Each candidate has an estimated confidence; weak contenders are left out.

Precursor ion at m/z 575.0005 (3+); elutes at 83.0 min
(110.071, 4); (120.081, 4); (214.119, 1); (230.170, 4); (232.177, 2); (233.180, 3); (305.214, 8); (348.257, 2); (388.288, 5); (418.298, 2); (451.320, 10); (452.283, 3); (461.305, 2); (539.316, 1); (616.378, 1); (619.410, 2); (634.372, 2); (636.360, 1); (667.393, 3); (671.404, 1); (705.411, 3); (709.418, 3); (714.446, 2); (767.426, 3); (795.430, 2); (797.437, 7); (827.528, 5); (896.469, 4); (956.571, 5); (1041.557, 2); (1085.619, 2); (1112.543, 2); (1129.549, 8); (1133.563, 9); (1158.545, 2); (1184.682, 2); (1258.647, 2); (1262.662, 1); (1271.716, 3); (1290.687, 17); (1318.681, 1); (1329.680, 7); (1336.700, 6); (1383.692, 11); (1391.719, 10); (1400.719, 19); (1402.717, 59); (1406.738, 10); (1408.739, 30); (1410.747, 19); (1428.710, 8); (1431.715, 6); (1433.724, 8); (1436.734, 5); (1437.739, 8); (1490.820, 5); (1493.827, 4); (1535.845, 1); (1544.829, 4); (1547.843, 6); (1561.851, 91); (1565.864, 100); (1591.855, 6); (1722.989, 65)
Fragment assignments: -
Best match: no confident match

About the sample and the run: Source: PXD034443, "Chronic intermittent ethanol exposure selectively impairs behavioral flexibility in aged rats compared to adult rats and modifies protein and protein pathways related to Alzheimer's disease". Sample: Rattus norvegicus. The sample: material: hippocampus; time: aged (70 weeks old at start); tmt mix: ethanol gavage and water gavage rats; fraction: 8. The protease used was trypsin. MS instrument: Q Exactive HF.